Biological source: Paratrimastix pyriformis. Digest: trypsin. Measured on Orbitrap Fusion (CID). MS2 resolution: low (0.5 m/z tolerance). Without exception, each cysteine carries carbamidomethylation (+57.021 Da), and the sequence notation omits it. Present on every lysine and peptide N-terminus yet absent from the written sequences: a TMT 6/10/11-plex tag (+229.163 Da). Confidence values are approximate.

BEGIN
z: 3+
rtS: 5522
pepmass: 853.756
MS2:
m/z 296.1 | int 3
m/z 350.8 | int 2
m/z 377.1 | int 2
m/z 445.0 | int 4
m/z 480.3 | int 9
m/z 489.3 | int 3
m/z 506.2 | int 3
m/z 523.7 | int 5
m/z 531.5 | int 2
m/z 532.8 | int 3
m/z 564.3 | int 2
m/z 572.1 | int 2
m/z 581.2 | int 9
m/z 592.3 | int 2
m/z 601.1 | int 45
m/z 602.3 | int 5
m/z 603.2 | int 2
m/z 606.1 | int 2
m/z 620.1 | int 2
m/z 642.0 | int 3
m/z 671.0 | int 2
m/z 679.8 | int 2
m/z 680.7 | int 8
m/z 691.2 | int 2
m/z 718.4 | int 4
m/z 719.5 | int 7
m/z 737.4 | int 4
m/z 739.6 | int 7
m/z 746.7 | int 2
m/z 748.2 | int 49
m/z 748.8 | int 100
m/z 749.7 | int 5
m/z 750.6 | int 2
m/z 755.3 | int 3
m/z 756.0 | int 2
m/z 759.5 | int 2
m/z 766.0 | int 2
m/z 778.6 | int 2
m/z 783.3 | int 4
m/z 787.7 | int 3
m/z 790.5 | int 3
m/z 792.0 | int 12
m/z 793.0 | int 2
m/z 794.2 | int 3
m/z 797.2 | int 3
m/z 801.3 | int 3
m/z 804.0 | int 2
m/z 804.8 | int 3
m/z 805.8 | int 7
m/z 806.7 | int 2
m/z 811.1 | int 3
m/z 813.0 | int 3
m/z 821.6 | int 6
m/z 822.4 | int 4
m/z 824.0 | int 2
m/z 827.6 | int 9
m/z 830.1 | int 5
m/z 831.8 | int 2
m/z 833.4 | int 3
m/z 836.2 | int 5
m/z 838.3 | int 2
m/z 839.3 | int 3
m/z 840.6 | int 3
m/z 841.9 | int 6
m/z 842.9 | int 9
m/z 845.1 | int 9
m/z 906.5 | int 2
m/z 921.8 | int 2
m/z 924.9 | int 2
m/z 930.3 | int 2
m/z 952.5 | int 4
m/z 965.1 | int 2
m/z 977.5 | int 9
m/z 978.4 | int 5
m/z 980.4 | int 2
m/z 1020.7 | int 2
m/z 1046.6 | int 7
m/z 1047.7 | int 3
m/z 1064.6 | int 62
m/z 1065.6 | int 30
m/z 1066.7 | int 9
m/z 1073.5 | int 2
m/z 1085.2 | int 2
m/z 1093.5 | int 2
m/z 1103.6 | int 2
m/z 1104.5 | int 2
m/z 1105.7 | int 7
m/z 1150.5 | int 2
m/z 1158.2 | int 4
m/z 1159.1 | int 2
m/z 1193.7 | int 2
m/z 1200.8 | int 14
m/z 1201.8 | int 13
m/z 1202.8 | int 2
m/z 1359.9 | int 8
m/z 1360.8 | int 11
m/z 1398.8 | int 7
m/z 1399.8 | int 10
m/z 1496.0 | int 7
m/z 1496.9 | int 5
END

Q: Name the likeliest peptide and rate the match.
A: NCTLSTASPPTPPYFDTPHAR (prob. 0.99)

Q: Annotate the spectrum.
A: 748.8 is y13^2+, 1064.6 is b8, 601.1 is y10^2+, 1065.6 is b8 M+1, 1200.8 is y10, 1201.8 is y10 M+1, 792.0 is y14^2+, 480.3 is y4, 581.2 is y5, 977.5 is b7, 827.6 is y15^2+, 680.7 is b11^2+, 1359.9 is b11, 1046.6 is b8-H2O, 1398.8 is y12, 978.4 is b7 M+1, 718.4 is b4, 906.5 is b6, 1103.6 is y9

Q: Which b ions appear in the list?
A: b4, b6, b7, b8 and b11.

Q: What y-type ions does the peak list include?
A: y4, y5, y9, y10, y12, y13, y14 and y15.

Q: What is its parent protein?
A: Phytoene desaturase (PAPYR_2440, A0ABQ8UQD9), residues 334 to 354.

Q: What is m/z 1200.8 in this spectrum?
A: m/z 1200.8, ion y10, the last 10 residues (PPYFDTPHAR), charge 1+.